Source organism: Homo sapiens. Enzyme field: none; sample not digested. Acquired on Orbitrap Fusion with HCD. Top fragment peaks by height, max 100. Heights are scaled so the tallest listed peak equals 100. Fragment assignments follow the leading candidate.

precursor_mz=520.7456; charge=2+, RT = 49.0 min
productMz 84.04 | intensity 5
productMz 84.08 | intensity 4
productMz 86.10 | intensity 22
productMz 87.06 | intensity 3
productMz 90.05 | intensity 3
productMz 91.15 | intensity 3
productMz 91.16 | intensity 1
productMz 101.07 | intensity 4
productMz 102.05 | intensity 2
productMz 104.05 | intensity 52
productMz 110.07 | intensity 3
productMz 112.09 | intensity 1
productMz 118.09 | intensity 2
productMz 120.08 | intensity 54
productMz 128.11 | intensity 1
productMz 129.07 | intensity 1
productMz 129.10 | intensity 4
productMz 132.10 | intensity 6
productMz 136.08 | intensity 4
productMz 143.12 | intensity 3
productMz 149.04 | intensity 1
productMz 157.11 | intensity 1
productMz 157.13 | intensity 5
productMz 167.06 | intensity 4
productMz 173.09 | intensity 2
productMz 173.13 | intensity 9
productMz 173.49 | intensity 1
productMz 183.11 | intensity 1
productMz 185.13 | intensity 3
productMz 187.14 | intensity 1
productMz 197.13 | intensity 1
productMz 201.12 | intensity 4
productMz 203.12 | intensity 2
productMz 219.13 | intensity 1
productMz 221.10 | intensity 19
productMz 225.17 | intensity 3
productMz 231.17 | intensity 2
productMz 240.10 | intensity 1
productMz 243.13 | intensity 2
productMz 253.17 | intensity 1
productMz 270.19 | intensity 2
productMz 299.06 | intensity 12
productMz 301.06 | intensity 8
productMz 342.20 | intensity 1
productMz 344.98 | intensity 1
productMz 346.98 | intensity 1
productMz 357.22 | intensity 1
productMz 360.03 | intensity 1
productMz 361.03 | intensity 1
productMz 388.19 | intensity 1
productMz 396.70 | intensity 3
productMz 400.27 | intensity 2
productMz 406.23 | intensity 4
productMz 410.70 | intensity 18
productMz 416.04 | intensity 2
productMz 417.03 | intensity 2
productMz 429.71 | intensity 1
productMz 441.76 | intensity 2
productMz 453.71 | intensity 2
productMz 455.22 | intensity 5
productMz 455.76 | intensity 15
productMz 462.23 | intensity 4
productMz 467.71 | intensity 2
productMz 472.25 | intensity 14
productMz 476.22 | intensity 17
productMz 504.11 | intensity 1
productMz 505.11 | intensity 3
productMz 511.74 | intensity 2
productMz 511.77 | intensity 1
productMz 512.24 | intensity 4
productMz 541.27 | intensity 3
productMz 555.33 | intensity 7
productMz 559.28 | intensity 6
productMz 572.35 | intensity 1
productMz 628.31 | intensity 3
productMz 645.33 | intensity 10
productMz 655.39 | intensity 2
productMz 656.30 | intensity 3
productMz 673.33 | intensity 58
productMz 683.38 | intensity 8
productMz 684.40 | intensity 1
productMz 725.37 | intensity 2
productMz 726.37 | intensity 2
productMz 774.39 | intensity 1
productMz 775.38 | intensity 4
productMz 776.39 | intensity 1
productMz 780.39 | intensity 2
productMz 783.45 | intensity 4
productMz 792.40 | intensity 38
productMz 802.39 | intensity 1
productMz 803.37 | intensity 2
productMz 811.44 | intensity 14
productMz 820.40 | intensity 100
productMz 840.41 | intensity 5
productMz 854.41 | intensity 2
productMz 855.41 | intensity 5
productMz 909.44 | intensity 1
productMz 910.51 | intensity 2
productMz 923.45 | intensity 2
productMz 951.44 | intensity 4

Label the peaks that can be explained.
86.10,immonium L/I
87.06,immonium N
90.05,y(1)
104.05,immonium M
112.09,immonium R-NH3
120.08,immonium F
173.13,int(LS-CO)
183.11,int(LS-H2O)
201.12,int(LS)
221.10,y(2)
253.17,b(2)-NH3
270.19,b(2)
357.22,b(3)
410.70,b(7)^2
455.22,b(4)-NH3
467.71,b(8)-NH3^2
472.25,b(4)
476.22,b(8)^2
511.74,precursor-H2O^2
512.24,precursor-NH3^2
541.27,b(5)-H2O
559.28,b(5)
645.33,a(6)
656.30,b(6)-NH3
673.33,b(6)
792.40,a(7)
802.39,b(7)-H2O
803.37,b(7)-NH3
820.40,b(7)
951.44,b(8)

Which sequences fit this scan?
* RLSDSNFMA, 0.99

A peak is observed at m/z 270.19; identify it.
For m/z 270.19, the assignment is b(2): the first 2 residues (RL), charge 1+.

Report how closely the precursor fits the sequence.
The error is +0.9 ppm, given a calculated m/z of 520.7451.

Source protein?
Synapsin-1 (SYN1, P17600), residues 7 to 15.

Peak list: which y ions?
y1 and y2.